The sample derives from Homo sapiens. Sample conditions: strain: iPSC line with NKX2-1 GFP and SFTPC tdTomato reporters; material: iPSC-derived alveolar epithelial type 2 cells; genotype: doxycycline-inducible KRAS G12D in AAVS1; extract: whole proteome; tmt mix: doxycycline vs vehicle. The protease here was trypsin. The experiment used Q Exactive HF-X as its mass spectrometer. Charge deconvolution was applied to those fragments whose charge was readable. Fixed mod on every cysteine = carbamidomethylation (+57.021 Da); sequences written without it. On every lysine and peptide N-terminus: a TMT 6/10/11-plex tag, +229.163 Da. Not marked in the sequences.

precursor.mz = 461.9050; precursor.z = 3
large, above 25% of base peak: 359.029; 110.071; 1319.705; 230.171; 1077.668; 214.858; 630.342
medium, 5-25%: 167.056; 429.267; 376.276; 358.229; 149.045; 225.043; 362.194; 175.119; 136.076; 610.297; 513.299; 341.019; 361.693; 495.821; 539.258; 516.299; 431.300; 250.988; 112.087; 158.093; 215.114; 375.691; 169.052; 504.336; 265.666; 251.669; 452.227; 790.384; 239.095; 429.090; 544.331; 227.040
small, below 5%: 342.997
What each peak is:
175.119 → y1
452.227 → y4
539.258 → y5
610.297 → y6
265.666 → b3++
158.093 → y1-NH3
215.114 → y2-NH3
790.384 → y8-CH4SO
513.299 → b3-NH3
112.087 → imm R-NH3
136.076 → imm Y
230.171 → cleaved tag
Leading candidate: SGRPM(ox)ASGYGR
Certainty: high, 90%
Formula: C54[13C]4H95N18[15N]O18S; Error: +0.3 ppm; Bond coverage: 5 of 10; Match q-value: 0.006; Protein's organism: Homo sapiens; Observed mass: 1382.693 Da